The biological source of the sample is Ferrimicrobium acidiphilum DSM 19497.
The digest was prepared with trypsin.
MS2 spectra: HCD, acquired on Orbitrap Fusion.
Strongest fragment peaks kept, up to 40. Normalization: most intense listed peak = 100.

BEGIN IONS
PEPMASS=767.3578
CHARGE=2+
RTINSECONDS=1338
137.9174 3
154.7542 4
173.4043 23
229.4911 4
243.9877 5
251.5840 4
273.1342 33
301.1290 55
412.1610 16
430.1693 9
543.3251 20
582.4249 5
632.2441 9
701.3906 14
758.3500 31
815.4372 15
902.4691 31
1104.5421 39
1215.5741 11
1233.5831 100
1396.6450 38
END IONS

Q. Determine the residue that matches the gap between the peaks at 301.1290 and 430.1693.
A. gap=129.0403; residue=glutamate (E); residue mass=129.0426

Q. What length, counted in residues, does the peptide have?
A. The peptide is 13 residues long.

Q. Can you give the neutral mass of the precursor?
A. The m/z less the proton mass (1.00728), all multiplied by 2, is 1532.701 Da.

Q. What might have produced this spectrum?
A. HYEW[Oxidation]SNGTPVTAR (probable)

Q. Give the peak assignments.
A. 273.13 is a2, 301.13 is b2, 412.16 is b3-H2O, 430.17 is b3, 543.33 is y5, 632.24 is b4, 701.39 is y7, 758.35 is prec-H2O^2, 815.44 is y8, 902.47 is y9, 1104.54 is y10, 1215.57 is y11-H2O, 1233.58 is y11, 1396.65 is y12

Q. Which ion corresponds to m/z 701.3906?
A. m/z: 701.3906 | Ion: y7 | Description: the last 7 residues (GTPVTAR), charge 1+

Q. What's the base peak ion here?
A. m/z 1233.5831 corresponds to y11, i.e. the last 11 residues (EWSNGTPVTAR), charge 1+.

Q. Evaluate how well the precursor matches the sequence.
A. The calculated m/z equals 767.3577; accordingly, the error equals +0.2 ppm.

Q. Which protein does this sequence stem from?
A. Bacterial extracellular solute-binding protein (FEAC_09250, A0A0D8FVB3), residues 118 to 130; the same sequence is also encoded elsewhere (other genes: 1).